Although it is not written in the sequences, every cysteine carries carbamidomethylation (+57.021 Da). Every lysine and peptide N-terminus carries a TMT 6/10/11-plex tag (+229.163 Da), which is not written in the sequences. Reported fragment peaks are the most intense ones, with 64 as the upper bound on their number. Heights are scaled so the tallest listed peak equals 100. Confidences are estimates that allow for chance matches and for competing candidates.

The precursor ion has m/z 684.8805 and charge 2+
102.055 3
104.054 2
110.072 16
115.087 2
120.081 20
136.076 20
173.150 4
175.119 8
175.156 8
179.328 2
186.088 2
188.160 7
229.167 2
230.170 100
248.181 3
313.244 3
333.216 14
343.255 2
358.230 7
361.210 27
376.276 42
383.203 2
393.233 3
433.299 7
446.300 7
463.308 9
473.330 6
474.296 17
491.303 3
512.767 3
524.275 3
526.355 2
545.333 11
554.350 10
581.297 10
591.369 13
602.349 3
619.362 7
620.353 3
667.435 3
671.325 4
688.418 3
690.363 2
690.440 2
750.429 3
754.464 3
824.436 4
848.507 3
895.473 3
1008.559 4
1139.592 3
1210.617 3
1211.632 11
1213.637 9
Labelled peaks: y1 at 376.276, y2 at 491.303, y5 at 824.436, y6 at 895.473, y7 at 1008.559, b1 at 361.210, b2 at 474.296, b3 at 545.333, b4 at 602.349, a1 at 333.216, a2 at 446.300, E immonium at 102.055, M immonium at 104.054, F immonium at 120.081, cleaved tag at 230.170
Possible sequences:
  MLAGFEDK	0.99
PTMs: only the fixed ones
Elemental formula: C56[13C]8H103N11[15N]2O17S
Error: -4.4 ppm
Bonds covered: 6 of 7
Species: Danio rerio
Neutral mass: 1367.746 Da
Residues whose order the peaks leave open: F5-E6

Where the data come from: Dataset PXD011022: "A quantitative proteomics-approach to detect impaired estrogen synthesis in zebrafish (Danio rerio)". Species: Danio rerio. The sample: material: testis; time: 21 days exposure. Digestion protease: trypsin. Note that the instrument was Q Exactive.